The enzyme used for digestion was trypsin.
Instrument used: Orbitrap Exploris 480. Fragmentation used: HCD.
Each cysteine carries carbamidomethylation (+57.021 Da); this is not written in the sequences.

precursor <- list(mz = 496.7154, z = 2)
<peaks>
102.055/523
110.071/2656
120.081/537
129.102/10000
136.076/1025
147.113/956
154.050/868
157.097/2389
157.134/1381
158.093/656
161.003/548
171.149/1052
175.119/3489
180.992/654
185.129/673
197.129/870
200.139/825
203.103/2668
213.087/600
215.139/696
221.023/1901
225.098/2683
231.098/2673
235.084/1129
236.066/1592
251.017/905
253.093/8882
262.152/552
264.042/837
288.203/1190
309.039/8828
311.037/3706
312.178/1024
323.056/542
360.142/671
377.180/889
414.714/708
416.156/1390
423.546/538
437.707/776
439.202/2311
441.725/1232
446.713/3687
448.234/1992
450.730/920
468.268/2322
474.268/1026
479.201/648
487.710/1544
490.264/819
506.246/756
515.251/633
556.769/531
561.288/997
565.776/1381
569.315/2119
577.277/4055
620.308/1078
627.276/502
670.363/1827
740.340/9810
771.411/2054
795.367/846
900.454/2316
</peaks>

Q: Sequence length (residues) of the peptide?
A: 8 amino acid residues.

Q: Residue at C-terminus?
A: Arginine, R.

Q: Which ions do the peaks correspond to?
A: 175.119: y1, 448.234: y4, 577.277: y5, 740.340: y6, 439.202: y7^2, 253.093: b2, 416.156: b3, 158.093: y1-17, 235.084: b2-18, 225.098: a2, 487.710: precursor-18^2, 102.055: immonium E, 110.071: immonium H, 136.076: immonium Y

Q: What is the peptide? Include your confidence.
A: DHYEAAMR
Reliability: 99%
Not ruled out: n/a